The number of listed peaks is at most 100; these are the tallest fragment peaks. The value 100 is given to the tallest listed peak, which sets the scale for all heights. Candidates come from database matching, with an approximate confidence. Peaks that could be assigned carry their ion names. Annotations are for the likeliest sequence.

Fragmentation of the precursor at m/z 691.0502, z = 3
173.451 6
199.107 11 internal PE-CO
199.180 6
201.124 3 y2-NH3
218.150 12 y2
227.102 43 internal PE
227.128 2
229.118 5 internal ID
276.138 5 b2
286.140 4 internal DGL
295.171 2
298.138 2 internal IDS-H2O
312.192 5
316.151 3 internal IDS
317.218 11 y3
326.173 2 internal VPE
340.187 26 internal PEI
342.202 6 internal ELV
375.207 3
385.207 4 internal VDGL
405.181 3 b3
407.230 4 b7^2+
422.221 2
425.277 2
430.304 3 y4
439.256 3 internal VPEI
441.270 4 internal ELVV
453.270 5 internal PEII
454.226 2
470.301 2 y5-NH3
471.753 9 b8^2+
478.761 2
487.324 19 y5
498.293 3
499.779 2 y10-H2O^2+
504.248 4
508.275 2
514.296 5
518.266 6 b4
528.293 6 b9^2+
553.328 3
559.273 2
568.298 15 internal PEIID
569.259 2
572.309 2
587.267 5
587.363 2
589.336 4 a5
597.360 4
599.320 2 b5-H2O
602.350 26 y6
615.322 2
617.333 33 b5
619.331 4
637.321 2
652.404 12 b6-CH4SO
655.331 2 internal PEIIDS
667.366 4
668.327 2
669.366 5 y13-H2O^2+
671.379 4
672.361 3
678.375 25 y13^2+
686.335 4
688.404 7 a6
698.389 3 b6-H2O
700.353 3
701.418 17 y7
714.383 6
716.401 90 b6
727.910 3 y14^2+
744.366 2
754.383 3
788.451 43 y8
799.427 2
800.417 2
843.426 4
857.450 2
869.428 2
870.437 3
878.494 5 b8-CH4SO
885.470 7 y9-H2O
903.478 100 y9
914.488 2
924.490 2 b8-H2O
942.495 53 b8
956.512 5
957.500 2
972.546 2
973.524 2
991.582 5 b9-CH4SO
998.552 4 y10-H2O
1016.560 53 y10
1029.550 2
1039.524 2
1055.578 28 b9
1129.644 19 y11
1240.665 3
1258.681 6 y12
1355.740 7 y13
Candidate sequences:
#1 M[Oxidation]KELVVPEIIDSVDGLVAK - 99%
Molecular formula: C92H159N21O30S
Calculated monoisotopic mass: 2070.1282 Da
Bond coverage: 16 of 18
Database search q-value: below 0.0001
Source protein: Aldehyde-alcohol dehydrogenase (CLOSTASPAR_00305, C0CTK7)

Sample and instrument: Recorded for this sample: material: cell lysate; treatment: vehicle (DMSO); time: 4 h. The proteins had been digested by trypsin. The measurements were made on Orbitrap Fusion.